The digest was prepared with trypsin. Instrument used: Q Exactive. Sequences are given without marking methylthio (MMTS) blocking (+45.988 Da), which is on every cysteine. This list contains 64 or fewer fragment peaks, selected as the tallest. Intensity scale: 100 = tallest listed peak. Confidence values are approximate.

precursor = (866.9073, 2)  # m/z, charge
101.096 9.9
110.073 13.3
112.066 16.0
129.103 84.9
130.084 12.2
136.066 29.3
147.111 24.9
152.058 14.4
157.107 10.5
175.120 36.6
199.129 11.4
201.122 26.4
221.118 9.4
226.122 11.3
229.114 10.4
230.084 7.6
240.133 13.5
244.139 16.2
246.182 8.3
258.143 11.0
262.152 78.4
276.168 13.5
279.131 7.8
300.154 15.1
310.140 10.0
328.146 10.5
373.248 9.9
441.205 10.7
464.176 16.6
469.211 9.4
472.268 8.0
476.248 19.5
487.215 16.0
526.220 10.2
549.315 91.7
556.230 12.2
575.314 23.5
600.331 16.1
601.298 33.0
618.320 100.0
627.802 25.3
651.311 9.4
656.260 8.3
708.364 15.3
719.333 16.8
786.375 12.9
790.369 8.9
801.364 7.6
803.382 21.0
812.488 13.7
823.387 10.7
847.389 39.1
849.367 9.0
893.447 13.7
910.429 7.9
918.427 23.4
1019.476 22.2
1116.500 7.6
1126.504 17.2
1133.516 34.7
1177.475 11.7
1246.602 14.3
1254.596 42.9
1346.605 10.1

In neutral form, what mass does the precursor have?
1731.800 Da. Working: subtract the proton mass 1.00728 from the m/z, then multiply by 2.

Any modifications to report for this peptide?
The answer is no.

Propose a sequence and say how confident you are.
KENDINTAGAGADVDSR
Confidence: very strong

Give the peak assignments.
y1	175.120
y2	262.152
y4	476.248
y7	719.333
y8	790.369
y9	847.389
y10	918.427
y11	1019.476
y12	1133.516
y13	1246.602
b2	258.143
b4	487.215
y1-H2O	157.107
y2-H2O	244.139
y12-NH3	1116.500
b2-H2O	240.133

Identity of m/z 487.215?
The signal at m/z 487.215 is annotated b4: the first 4 residues (KEND), charge 1+.

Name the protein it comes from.
Glycosyltransferase family 28 N-terminal domain-containing protein (KY290_029901, A0ABQ7UNQ6), residues 38 to 54.

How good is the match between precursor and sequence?
The mass error is -1.3 ppm, as the calculated m/z is 866.9085.